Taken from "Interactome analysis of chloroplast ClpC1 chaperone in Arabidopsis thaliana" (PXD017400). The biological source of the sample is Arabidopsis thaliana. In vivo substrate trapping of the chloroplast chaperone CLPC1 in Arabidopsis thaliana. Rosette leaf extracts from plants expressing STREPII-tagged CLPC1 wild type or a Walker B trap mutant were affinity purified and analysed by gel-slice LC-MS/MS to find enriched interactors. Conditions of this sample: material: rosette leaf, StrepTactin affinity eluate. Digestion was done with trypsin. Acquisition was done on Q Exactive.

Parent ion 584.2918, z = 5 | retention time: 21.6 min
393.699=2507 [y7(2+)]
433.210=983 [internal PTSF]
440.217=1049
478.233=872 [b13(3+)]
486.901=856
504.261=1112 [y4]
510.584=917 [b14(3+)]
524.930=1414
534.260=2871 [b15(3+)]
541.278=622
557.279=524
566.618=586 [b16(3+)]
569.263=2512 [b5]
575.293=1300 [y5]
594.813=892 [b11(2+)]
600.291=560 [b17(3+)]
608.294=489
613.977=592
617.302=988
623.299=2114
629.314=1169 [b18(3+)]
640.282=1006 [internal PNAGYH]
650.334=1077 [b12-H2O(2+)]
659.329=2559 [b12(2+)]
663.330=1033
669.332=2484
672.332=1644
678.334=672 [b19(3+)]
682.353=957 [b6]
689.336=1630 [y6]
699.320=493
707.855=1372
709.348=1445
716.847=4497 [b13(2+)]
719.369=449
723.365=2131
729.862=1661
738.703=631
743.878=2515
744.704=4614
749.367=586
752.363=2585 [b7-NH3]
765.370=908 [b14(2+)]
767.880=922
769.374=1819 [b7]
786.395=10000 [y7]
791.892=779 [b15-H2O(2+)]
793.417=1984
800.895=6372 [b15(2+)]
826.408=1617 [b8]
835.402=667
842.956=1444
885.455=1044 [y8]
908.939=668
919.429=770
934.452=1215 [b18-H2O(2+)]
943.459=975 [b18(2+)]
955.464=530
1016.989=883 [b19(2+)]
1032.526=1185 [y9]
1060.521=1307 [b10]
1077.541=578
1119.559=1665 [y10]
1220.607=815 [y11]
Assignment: RGPEEISGPHKEDPAPTSFVPNAGYHK, probability 99%
Calculated monoisotopic mass: 2916.4155 Da
Precursor error: +2.4 ppm
Explained intensity: 62%
Backbone bonds with an ion: 18 of 26
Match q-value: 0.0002
Measured neutral mass: 2916.423 Da